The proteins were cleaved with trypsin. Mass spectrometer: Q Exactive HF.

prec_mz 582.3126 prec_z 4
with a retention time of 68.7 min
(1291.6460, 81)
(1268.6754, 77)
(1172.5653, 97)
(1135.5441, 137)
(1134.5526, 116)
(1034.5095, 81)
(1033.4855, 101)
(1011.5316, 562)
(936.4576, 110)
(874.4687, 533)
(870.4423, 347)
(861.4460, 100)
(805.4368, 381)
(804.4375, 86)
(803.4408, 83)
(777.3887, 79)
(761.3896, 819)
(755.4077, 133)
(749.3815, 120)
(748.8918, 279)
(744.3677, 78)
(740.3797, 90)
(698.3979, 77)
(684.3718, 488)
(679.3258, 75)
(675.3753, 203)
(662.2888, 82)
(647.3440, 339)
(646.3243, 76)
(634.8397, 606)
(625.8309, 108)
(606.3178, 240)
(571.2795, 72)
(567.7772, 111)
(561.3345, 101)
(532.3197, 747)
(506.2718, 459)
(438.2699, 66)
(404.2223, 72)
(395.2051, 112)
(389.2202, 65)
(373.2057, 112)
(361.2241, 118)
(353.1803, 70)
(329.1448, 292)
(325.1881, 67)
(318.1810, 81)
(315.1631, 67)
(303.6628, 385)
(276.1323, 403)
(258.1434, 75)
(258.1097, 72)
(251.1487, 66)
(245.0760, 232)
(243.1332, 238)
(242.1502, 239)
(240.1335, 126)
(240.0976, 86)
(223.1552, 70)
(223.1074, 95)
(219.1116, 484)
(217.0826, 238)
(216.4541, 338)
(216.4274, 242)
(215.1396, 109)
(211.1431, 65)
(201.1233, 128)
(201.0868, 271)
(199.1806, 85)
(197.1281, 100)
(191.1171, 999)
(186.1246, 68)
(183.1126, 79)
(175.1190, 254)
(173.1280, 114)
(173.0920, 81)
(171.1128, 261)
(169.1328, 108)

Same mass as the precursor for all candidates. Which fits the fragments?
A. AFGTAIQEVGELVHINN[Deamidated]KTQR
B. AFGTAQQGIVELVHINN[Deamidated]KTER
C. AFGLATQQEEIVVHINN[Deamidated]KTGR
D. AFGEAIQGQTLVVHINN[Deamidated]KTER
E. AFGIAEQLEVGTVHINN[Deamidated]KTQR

E.

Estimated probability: 0.98
Ions assigned: 171.1128 is int(GI) | 173.0920 is int(AE-CO) | 173.1280 is int(TV-CO) | 175.1190 is y1 | 183.1126 is int(TV-H2O) | 191.1171 is a2 | 201.0868 is int(AE) | 201.1233 is int(TV) | 215.1396 is int(LE-CO) | 216.4541 is y5(3+) | 219.1116 is b2 | 223.1552 is int(HI-CO) | 240.0976 is int(EQ-H2O) | 240.1335 is int(VGT-H2O) | 242.1502 is int(QL) | 243.1332 is int(LE) | 251.1487 is int(HI) | 258.1097 is int(EQ) | 258.1434 is int(VGT) | 276.1323 is b3 | 318.1810 is int(FGI) | 329.1448 is int(AEQ) | 361.2241 is a4 | 389.2202 is b4 | 395.2051 is int(GTVH) | 404.2223 is y3 | 506.2718 is y8(2+) | 532.3197 is y4 | 571.2795 is b6-H2O | 606.3178 is y10(2+) | 625.8309 is y11-H2O(2+) | 634.8397 is y11(2+) | 647.3440 is y5 | 675.3753 is y12-H2O(2+) | 684.3718 is y12(2+) | 740.3797 is y13-NH3(2+) | 744.3677 is y6-NH3 | 748.8918 is y13(2+) | 761.3896 is y6 | 805.4368 is y14(2+) | 874.4687 is y7 | 1011.5316 is y8 | 1268.6754 is y11